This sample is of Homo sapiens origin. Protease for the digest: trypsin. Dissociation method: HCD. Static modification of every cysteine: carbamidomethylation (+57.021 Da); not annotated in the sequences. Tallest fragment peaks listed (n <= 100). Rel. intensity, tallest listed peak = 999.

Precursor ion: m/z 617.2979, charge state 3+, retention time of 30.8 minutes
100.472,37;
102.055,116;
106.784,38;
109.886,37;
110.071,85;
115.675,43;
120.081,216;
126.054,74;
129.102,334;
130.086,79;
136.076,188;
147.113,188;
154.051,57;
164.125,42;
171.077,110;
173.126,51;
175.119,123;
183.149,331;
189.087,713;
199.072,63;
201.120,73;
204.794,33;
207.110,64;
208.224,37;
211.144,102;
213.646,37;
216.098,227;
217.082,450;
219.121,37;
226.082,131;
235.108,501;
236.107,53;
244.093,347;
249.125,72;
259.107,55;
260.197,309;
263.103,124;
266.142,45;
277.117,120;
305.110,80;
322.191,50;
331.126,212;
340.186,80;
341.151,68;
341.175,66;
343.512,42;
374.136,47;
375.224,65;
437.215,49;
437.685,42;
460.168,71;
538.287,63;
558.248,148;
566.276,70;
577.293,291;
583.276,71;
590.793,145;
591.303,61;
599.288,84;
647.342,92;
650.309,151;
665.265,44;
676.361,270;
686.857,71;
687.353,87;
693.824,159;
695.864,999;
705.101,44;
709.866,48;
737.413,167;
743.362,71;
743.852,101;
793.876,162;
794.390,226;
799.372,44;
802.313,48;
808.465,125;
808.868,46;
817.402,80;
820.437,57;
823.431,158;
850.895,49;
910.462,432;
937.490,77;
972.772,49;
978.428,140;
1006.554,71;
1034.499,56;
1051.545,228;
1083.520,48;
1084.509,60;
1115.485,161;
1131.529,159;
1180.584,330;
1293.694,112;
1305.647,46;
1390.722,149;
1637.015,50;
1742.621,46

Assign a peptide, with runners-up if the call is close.
SENEPIENEAAKYDLK
How sure: 99%
Other contenders: n/a

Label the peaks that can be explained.
m/z 695.86: y12++
m/z 189.09: a2+
m/z 217.08: b2+
m/z 129.10: y1-H2O+
m/z 1180.58: y10+
m/z 260.20: y2+
m/z 1051.55: y9+
m/z 331.13: b3+
m/z 136.08: imm(Y)
m/z 147.11: y1+
m/z 737.41: y6+
m/z 1390.72: y12+
m/z 590.79: y10++
m/z 808.47: y7+
m/z 102.06: imm(E)
m/z 647.34: y11++
m/z 687.35: y12-NH3++
m/z 340.19: EPI internal
m/z 817.40: y14++
m/z 130.09: y1-NH3+
m/z 937.49: y8+
m/z 460.17: b4+
m/z 583.28: PIENE internal
m/z 686.86: y12-H2O++
m/z 375.22: y3+
m/z 538.29: y4+
m/z 199.07: b2-H2O+
m/z 1034.50: y9-NH3+

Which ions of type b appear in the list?
b2, b3 and b4.

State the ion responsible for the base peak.
You are looking at y12++ at m/z 695.864, which corresponds to the last 12 residues (PIENEAAKYDLK), charge 2+.